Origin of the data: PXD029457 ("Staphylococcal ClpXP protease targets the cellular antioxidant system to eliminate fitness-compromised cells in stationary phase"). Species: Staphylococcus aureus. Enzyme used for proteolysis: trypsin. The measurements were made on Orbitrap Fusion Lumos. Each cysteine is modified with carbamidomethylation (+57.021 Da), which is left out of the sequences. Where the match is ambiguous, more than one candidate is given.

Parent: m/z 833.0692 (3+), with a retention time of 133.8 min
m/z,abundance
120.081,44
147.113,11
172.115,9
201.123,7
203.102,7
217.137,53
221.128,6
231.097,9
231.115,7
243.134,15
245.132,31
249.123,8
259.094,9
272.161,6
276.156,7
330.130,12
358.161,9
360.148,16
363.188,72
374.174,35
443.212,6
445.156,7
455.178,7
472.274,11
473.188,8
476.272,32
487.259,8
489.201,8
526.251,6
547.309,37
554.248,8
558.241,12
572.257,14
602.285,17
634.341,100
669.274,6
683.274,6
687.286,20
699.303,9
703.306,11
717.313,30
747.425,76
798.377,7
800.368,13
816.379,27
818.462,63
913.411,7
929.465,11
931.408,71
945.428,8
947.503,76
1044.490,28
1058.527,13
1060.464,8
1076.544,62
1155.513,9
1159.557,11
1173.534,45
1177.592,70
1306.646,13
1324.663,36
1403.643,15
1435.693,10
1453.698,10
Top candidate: MLELDDVDLEFTEEALSAISEK
Match confidence: 99%
Modified residues: none
Chemical formula: C108H173N23O42S
Theoretical neutral mass: 2496.1829 Da
Matched intensity: 87%
Bond coverage: 20 of 21
Protein match: ATP-dependent Clp protease ATP-binding subunit ClpX (clpX, P63789)
Position in protein: 334-355
Protein's organism: Staphylococcus aureus
Neutral mass: 2496.186 Da
Order taken from the database: M1-L2
Fragment assignments:
634.341 y6
947.503 y9
747.425 y7
363.188 y3
931.408 b8
1177.592 y11
818.462 y8
1076.544 y10
217.137 a2
1173.534 b10
120.081 imm. F
547.309 y5
1324.663 y12
374.174 b3
476.272 y4
245.132 b2
717.313 b6
1044.490 b9
816.379 b7
602.285 b5
243.134 LE internal
1403.643 b12-H2O
1058.527 y10-H2O
1306.646 y12-H2O
330.130 DDV internal
147.113 y1
1453.698 y13
1435.693 y13-H2O
231.097 TE internal
358.161 ELD internal
259.094 EE internal
1155.513 b10-H2O
699.303 b6-H2O
487.259 b4
249.123 FT internal
473.188 ELDD internal
276.156 y2
201.123 LS internal
203.102 TE-CO internal
798.377 b7-H2O
231.115 FT-H2O internal
445.156 DDVD internal
443.212 LDDV internal
221.128 FT-CO internal
272.161 ALS internal